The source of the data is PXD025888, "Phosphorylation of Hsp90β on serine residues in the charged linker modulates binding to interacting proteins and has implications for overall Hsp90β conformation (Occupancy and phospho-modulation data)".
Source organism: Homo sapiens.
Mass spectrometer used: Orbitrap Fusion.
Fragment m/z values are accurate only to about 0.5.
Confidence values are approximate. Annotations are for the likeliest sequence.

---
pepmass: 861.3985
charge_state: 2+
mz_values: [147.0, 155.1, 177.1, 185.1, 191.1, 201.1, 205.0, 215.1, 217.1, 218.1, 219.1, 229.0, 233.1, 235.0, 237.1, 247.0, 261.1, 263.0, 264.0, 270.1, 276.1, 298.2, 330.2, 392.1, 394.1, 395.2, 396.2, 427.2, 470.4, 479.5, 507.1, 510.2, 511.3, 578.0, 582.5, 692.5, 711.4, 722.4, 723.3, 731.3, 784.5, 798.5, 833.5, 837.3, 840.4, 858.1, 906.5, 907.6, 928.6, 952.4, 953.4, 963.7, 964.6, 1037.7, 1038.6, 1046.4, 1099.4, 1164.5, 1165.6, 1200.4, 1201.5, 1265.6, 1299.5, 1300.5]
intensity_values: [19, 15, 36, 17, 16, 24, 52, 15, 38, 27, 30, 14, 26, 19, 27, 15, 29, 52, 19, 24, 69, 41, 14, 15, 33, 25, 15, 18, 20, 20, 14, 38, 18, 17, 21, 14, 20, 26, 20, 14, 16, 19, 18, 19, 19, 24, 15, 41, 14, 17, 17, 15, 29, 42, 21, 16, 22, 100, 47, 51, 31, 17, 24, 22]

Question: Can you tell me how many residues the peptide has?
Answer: 15 residues.

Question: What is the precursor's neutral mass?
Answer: The value is 1720.782 Da, the product of (m/z − 1.00728) and 2.

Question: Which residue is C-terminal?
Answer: Lysine, symbol K.

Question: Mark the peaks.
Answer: y1 = 155.1 | a2 = 177.1 | b2 = 205.0 | y2 = 270.1 | b3 = 276.1 | y6 = 722.4 | y7 = 837.3 | y8 = 952.4 | y9 = 1099.4 | y10 = 1200.4 | y10 13C = 1201.5 | y11 = 1299.5 | y11 13C = 1300.5

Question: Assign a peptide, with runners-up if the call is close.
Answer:
1. GFAFVTFDDHDTVDK(+8.01) | firm, 99%

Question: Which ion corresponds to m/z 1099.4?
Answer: Assignment for m/z 1099.4: y9, i.e. the last 9 residues (FDDHDTVDK), charge 1+.

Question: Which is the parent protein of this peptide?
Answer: Heterogeneous nuclear ribonucleoprotein A3 (HNRNPA3, P51991), residues 168 to 182.